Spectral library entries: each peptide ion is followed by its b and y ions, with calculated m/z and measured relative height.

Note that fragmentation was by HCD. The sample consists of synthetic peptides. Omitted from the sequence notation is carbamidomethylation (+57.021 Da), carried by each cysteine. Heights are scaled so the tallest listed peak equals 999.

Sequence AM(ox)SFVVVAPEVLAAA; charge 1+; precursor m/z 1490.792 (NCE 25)
BEGIN PEAKS
1401.74 490 (b14)
1330.71 460 (b13)
1259.67 350 (b12)
1146.59 310 (b11)
1047.52 90 (b10)
939.55 70 (y10)
918.48 30 (b9)
840.48 140 (y9)
821.42 999 (b8)
750.39 420 (b7)
741.41 619 (y8)
670.38 949 (y7)
651.32 230 (b6)
552.25 80 (b5)
453.18 20 (b4)
444.28 10 (y5)
END PEAKS

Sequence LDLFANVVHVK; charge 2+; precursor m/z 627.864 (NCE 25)
BEGIN PEAKS
1141.64 71 (y10)
1108.61 141 (b10)
1026.61 212 (y9)
1009.55 101 (b9)
913.53 888 (y8)
872.49 61 (b8)
773.42 91 (b7)
766.46 999 (y7)
695.42 474 (y6)
581.38 101 (y5)
571.32 232 (y10^2)
560.31 91 (b5)
513.81 888 (y9^2)
489.27 111 (b4)
482.31 212 (y4)
457.27 131 (y8^2)
383.24 434 (y3)
342.20 504 (b3)
246.18 172 (y2)
229.12 454 (b2)
147.11 434 (y1)
END PEAKS

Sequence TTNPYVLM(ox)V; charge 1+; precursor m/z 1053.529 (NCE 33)
BEGIN PEAKS
936.45 60 (b8)
789.41 180 (b7)
737.39 829 (y6)
676.33 440 (b6)
577.26 559 (b5)
477.27 180 (y4)
414.20 699 (b4)
378.21 809 (y3)
317.15 639 (b3)
265.12 999 (y2)
203.10 220 (b2)
END PEAKS

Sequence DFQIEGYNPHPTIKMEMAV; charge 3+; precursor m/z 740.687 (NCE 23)
BEGIN PEAKS
1019.53 100 (y9)
979.48 170 (y17^2)
915.45 789 (y16^2)
858.91 999 (y15^2)
794.39 649 (y14^2)
765.88 90 (y13^2)
684.34 160 (y12^2)
633.29 60 (b5)
627.32 150 (y11^2)
578.80 80 (y10^2)
504.25 200 (b4)
391.16 519 (b3)
263.10 210 (b2)
189.12 60 (y2)
118.09 50 (y1)
END PEAKS

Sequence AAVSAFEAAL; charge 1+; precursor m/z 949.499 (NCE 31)
BEGIN PEAKS
818.40 320 (b9)
747.37 839 (b8)
676.33 866 (b7)
547.29 639 (b6)
400.22 999 (b5)
329.18 546 (b4)
274.18 160 (y3)
242.15 653 (b3)
143.08 240 (b2)
END PEAKS

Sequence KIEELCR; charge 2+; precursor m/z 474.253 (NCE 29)
BEGIN PEAKS
819.40 659 (y6)
706.32 999 (y5)
613.36 10 (b5)
577.28 170 (y4)
448.23 100 (y3)
371.23 20 (b3)
335.15 40 (y2)
242.19 50 (b2)
175.12 50 (y1)
END PEAKS

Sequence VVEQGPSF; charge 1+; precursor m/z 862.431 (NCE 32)
BEGIN PEAKS
697.35 40 (b7)
664.29 70 (y6)
535.25 210 (y5)
513.27 210 (b5)
456.25 80 (b4)
407.19 649 (y4)
350.17 999 (y3)
328.19 240 (b3)
253.12 230 (y2)
199.14 500 (b2)
166.09 40 (y1)
END PEAKS

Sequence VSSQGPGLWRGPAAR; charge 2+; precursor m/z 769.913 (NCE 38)
BEGIN PEAKS
1364.71 160 (b14)
1293.67 70 (b13)
1137.63 110 (y11)
1068.56 150 (b10)
813.45 50 (y7)
726.38 60 (b8)
720.38 180 (y14^2)
676.86 140 (y13^2)
633.35 120 (y12^2)
569.32 170 (y11^2)
540.81 200 (y10^2)
471.27 659 (y5)
459.22 50 (b5)
414.25 160 (y4)
246.16 50 (y2)
187.11 240 (b2)
175.12 999 (y1)
END PEAKS

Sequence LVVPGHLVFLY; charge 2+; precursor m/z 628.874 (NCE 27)
BEGIN PEAKS
1143.66 10 (y10)
1075.67 130 (b10)
1044.59 220 (y9)
962.58 230 (b9)
945.52 579 (y8)
848.47 10 (y7)
815.51 120 (b8)
716.45 30 (b7)
603.36 50 (b6)
538.34 40 (b10^2)
522.80 120 (y9^2)
481.79 90 (b9^2)
473.26 90 (y8^2)
442.23 50 (y3)
408.26 20 (b8^2)
312.23 230 (b3)
295.17 180 (y2)
213.16 999 (b2)
182.08 340 (y1)
END PEAKS

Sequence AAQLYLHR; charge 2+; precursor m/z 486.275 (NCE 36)
BEGIN PEAKS
900.51 30 (y7)
829.47 270 (y6)
701.41 829 (y5)
588.33 999 (y4)
450.76 20 (y7^2)
425.26 440 (y3)
384.22 50 (b4)
351.21 20 (y5^2)
312.18 360 (y2)
294.67 50 (y4^2)
271.14 320 (b3)
175.12 579 (y1)
143.08 340 (b2)
136.07 180 (Y immonium)
END PEAKS

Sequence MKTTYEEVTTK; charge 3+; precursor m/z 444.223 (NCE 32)
BEGIN PEAKS
1071.52 50 (y9)
970.47 50 (y8)
883.39 40 (b7)
869.43 70 (y7)
754.34 50 (b6)
706.36 350 (y6)
625.30 80 (b5)
600.31 100 (y10^2)
577.32 569 (y5)
462.24 110 (b4)
448.28 539 (y4)
442.20 20 (b7^2)
435.22 20 (y7^2)
377.68 20 (b6^2)
361.19 40 (b3)
349.21 999 (y3)
313.15 30 (b5^2)
260.14 120 (b2)
248.16 629 (y2)
224.64 50 (y4^2)
181.10 40 (b3^2)
175.11 140 (y3^2)
147.11 440 (y1)
END PEAKS

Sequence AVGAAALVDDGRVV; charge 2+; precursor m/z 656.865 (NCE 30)
BEGIN PEAKS
1142.62 490 (y12)
1085.59 50 (y11)
1014.56 579 (y10)
943.52 769 (y9)
872.48 749 (y8)
759.40 999 (y7)
660.33 629 (y6)
653.40 60 (b8)
554.33 160 (b7)
545.30 240 (y5)
441.25 220 (b6)
430.28 310 (y4)
370.21 260 (b5)
299.17 310 (b4)
228.13 440 (b3)
171.11 260 (b2)
118.09 50 (y1)
END PEAKS